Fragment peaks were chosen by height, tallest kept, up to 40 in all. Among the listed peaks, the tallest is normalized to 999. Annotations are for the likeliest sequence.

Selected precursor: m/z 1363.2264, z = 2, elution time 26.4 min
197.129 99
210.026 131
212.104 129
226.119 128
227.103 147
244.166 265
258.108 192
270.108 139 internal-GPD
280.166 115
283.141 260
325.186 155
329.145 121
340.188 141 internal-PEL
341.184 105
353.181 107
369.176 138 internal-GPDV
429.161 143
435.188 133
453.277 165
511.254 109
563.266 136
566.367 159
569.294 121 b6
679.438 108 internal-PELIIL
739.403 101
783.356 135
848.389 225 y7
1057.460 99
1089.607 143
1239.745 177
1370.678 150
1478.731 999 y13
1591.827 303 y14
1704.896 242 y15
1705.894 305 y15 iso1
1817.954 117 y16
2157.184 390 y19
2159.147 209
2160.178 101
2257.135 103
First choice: SLGPDVPELIILPVYSALPSEMQTR
Assignment confidence: very likely, 90%
Molecular formula: C123H201N29O38S
Monoisotopic mass: 2724.4408 Da
Error: -0.9 ppm
Explained intensity: 45%
Backbone bonds with an ion: 6 of 24
Species: Homo sapiens

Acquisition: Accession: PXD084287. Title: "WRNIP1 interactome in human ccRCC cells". Organism(s): Homo sapiens. Sample conditions: strain: 786-O; material: cell lysate immunoprecipitate; health: clear cell renal cell carcinoma; treatment: MG132; time: 6 h; extract: anti-WRNIP1 immunoprecipitation. Proteins were cut into peptides with trypsin. MS instrument: Q Exactive HF | fragmentation: HCD.